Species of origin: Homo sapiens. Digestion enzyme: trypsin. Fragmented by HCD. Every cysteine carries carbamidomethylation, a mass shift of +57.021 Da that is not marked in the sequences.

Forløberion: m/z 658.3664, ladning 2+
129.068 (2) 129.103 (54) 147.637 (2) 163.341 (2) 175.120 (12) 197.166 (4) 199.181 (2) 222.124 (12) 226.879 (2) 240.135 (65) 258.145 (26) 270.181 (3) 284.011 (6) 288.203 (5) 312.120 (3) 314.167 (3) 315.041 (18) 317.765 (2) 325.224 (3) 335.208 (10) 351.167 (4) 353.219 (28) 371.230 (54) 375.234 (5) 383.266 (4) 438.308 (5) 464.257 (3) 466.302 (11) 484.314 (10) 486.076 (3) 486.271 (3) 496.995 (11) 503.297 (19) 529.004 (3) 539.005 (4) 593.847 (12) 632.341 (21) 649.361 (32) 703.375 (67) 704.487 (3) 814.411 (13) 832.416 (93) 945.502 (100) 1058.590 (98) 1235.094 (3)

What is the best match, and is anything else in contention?
  EKLLEAEQSLR (prob. 99%)

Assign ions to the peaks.
175.120: y1
240.135: b2-H2O
258.145: b2
288.203: y2
353.219: b3-H2O
371.230: b3
375.234: y3
464.257: y8-H2O++
466.302: b4-H2O
484.314: b4
486.271: y4-NH3
503.297: y4
593.847: y10++
632.341: y5
649.361: parent-H2O++
703.375: y6
814.411: y7-H2O
832.416: y7
945.502: y8
1058.590: y9